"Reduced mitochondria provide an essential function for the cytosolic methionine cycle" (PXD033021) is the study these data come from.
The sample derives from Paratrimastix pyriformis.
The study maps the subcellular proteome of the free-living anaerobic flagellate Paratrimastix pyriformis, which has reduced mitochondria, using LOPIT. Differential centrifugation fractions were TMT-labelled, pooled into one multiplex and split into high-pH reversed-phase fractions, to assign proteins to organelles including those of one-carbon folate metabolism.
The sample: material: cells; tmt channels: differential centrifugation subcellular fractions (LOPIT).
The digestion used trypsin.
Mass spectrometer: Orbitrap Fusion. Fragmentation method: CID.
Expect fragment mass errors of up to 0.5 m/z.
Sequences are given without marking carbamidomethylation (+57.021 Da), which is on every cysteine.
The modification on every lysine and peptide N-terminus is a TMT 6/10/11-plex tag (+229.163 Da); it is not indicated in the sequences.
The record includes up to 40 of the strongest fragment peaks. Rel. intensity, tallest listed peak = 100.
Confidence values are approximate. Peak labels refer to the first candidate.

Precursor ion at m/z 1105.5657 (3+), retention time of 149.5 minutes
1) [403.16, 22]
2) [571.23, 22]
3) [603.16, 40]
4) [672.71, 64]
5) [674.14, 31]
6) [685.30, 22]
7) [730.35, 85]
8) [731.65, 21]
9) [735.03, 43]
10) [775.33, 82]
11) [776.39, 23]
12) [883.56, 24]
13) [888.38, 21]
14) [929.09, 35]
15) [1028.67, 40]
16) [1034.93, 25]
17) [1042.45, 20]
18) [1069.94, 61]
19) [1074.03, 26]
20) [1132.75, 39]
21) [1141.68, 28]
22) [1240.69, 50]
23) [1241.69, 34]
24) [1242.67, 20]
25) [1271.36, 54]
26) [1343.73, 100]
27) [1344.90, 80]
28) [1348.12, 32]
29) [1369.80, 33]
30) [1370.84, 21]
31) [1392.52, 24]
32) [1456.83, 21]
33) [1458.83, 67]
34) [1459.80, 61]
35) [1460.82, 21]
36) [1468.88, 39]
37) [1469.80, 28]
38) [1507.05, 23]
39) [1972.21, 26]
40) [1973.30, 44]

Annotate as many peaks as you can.
403.16 [y3], 571.23 [b9^2], 603.16 [y5], 672.71 [y12^2], 674.14 [y6], 730.35 [b5], 735.03 [b12^2], 775.33 [y7], 776.39 [y7+i], 888.38 [y8], 929.09 [b15^2], 1028.67 [b8], 1034.93 [b17^2], 1132.75 [y10], 1141.68 [b9], 1240.69 [b10], 1241.69 [b10+i], 1343.73 [y12], 1344.90 [y12+i], 1369.80 [b11], 1370.84 [b11+i], 1392.52 [b24^2], 1456.83 [b25^2], 1458.83 [y13], 1459.80 [y13+i], 1468.88 [b12], 1469.80 [b12+i], 1972.21 [b16]

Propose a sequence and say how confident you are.
ITTGQPSNLVEVDCLDPNPFITAAEVER
Chance of being right: 99%
Other candidates: none